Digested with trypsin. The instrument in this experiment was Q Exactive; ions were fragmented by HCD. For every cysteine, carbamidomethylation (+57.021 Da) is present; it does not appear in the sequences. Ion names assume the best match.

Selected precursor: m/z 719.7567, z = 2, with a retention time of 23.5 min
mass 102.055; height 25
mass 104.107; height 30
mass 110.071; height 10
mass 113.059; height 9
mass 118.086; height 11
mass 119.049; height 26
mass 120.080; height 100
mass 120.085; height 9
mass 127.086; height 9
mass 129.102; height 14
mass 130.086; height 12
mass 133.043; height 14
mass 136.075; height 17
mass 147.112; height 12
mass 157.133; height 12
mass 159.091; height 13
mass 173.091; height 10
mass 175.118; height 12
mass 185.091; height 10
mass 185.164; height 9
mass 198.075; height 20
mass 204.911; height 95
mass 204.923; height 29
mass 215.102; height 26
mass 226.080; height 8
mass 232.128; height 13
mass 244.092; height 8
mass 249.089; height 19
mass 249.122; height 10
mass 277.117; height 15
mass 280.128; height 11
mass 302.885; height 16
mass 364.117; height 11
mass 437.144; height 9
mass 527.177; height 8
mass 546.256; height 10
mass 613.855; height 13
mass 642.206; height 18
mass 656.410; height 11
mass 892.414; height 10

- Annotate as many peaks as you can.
  y1+ +V 118.086, y2+ +N 232.128, b2+ +M[+15.9949]T 249.089, b3+ +D 364.117, b4+ +Y 527.177, b5+ +D 642.206, y2-NH3+ 215.102, b2-CH4SO+ 185.091, internal CEF 437.144, immonium E 102.055, immonium F 120.080, immonium C(cam) 133.043, immonium Y 136.075

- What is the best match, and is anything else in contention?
  M[+15.9949]TDYDCEFENV
Chance of being right: 0.99
Close rivals: none

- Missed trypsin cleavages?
  There are none.

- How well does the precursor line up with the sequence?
  The error is -5.3 ppm relative to the theoretical m/z of 719.7605.

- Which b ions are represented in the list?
  b2, b3, b4 and b5.

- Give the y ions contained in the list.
  y1 and y2.